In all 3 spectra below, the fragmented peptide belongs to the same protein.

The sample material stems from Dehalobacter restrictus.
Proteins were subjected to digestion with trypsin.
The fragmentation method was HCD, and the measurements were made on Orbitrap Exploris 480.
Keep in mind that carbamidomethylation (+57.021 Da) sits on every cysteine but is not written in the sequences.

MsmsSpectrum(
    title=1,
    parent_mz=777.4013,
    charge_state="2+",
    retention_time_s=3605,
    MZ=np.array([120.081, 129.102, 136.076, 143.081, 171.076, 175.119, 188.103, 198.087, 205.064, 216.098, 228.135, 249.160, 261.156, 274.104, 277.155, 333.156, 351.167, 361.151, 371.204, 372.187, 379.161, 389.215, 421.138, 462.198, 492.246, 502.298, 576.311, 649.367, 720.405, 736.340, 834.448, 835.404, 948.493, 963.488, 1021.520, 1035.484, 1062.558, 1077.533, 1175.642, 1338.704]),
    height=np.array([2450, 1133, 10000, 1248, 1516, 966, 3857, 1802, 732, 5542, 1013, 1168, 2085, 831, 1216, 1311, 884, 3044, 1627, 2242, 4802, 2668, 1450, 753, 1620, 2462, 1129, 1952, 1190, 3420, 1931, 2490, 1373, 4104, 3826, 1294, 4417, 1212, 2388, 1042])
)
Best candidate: NTYLVENAFIQNK
ID confidence: very high, 99%
Alternatives: nothing close
Ion assignments:
y_2: 261.156
y_3: 389.215
y_4: 502.298
y_5: 649.367
y_6: 720.405
y_7: 834.448
y_8: 963.488
y_9: 1062.558
y_10: 1175.642
y_11: 1338.704
b_2: 216.098
b_3: 379.161
b_4: 492.246
y_1-18: 129.102
y_3-18: 371.204
y_3-17: 372.187
b_2-18: 198.087
b_3-18: 361.151
b_9-17: 1035.484
a_2: 188.103
a_3: 351.167
internal YL-28: 249.160
internal YL: 277.155
internal NAF: 333.156
internal ENAF: 462.198
Imm-F: 120.081
Imm-Y: 136.076

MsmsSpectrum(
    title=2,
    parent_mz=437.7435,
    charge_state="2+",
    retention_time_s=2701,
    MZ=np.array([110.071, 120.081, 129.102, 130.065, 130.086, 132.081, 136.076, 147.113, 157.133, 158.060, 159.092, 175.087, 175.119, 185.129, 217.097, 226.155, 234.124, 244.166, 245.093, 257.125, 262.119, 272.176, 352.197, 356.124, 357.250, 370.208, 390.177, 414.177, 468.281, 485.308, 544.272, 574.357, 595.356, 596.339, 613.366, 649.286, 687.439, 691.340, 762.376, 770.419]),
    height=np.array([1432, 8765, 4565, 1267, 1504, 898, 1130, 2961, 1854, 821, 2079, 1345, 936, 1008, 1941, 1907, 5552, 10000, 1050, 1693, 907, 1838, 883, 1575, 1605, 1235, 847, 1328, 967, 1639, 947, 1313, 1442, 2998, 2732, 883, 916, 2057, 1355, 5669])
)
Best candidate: NFQQLPK
ID confidence: very high, 99%
Alternatives: nothing close
Ion assignments:
y_1: 147.113
y_2: 244.166
y_3: 357.250
y_4: 485.308
y_5: 613.366
b_2: 262.119
b_3: 390.177
y_1-18: 129.102
y_1-17: 130.086
y_2-18: 226.155
y_4-17: 468.281
y_5-17: 596.339
b_2-17: 245.093
a_2: 234.124
internal QQ: 257.125
internal QQL: 370.208
Imm-F: 120.081

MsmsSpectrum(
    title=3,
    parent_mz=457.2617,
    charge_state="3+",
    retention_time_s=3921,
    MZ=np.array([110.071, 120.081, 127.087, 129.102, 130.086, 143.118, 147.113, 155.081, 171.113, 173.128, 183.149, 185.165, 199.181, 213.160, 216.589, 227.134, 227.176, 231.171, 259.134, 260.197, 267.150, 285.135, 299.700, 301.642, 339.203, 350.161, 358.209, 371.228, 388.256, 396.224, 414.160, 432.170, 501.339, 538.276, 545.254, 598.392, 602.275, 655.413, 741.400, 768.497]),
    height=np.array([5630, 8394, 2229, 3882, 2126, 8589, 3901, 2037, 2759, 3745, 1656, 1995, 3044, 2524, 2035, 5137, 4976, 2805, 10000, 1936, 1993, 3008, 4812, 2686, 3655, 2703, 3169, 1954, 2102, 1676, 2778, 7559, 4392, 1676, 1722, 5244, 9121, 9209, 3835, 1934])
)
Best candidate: HFM[Oxidation]IGLGPLQLK
ID confidence: very high, 99%
Alternatives: nothing close
Ion assignments:
y_1: 147.113
y_2: 260.197
y_3: 388.256
y_4: 501.339
y_5: 598.392
y_5^2: 299.700
y_6: 655.413
y_7: 768.497
b_2: 285.135
b_3: 432.170
b_3^2: 216.589
b_4: 545.254
b_5: 602.275
b_5^2: 301.642
y_1-18: 129.102
y_1-17: 130.086
y_3-17: 371.228
b_3-18: 414.160
b_5-64: 538.276
internal GP-28: 127.087
internal IG-28: 143.118
internal GP: 155.081
internal IG: 171.113
internal PLQ: 339.203
internal GPLQ: 396.224
Imm-H: 110.071
Imm-F: 120.081

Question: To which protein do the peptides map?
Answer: DUF342 domain-containing protein (GQ588_11455, A0A857DJT6).

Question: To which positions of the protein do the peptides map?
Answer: NTYLVENAFIQNK (326-338), NFQQLPK (452-458), HFMIGLGPLQLK (488-499).

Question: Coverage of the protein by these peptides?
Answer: 32 of its 649 residues (5%).